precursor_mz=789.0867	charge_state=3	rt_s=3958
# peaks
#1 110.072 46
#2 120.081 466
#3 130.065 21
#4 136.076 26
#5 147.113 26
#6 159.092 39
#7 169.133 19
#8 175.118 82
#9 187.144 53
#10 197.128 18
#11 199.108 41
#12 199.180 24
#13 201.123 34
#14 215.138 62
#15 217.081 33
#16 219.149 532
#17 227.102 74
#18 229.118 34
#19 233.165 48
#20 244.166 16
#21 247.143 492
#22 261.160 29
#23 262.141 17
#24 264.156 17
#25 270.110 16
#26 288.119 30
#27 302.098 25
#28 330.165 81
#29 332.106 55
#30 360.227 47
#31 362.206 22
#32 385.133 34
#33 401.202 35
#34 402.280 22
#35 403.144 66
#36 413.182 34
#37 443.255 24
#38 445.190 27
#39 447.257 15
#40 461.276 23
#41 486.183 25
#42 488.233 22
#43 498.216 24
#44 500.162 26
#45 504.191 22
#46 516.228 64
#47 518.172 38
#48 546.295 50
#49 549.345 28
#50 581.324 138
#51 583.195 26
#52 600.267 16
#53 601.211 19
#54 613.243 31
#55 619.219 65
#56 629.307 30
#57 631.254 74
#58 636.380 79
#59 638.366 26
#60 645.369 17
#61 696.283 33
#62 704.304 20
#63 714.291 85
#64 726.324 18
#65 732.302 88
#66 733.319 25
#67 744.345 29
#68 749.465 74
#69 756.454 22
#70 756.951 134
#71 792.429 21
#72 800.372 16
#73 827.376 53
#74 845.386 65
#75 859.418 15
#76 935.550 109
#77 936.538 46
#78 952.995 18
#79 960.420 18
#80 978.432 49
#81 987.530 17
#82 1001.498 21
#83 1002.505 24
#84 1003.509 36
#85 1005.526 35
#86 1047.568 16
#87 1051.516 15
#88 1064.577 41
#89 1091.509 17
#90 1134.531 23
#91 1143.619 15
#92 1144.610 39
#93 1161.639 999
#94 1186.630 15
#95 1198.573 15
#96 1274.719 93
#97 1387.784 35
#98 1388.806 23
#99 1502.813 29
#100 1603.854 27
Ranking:
#1 VFITDDATDLIPEWLSFVKGV (prob. 0.99)
Monoisotopic mass: 2364.2253 Da; Mass error: +5.5 ppm; Intensity explained: 71%; Bond coverage: 13 of 20; Observed mass: 2364.238 Da; Specificity: one end was not made by the enzyme
Ion assignments: 120.081 (imm(F)) | 159.092 (imm(W)) | 187.144 (int. IT-CO) | 197.128 (int. IT-H2O) | 199.108 (int. PE-CO) | 201.123 (int. LS) | 215.138 (int. IT) | 217.081 (int. TD) | 219.149 (a(2)) | 227.102 (int. PE) | 229.118 (int. DL) | 233.165 (int. FI-CO) | 247.143 (b(2)) | 261.160 (int. FI) | 270.110 (int. DAT-H2O) | 288.119 (int. DAT) | 302.098 (int. DDA) | 330.165 (int. ITD) | 332.106 (int. TDD) | 360.227 (b(3)) | 362.206 (int. FIT) | 401.202 (int. ATDL) | 403.144 (int. TDDA) | 413.182 (int. PEW) | 445.190 (int. ITDD) | 447.257 (int. LSFV) | 461.276 (b(4)) | 549.345 (y(5)) | 581.324 (y(10)++) | 636.380 (y(6)) | 744.345 (b(7)-H2O) | 749.465 (y(7)) | 935.550 (y(8)) | 952.995 (y(17)++) | 960.420 (b(9)-H2O) | 978.432 (b(9)) | 1003.509 (y(18)++) | 1047.568 (y(9)-NH3) | 1064.577 (y(9)) | 1091.509 (b(10)) | 1143.619 (y(10)-H2O) | 1144.610 (y(10)-NH3) | 1161.639 (y(10)) | 1274.719 (y(11)) | 1387.784 (y(12)) | 1502.813 (y(13)) | 1603.854 (y(14))

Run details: Peptides were generated by digestion with trypsin. Fragment spectra were generated by HCD and measured on Q Exactive.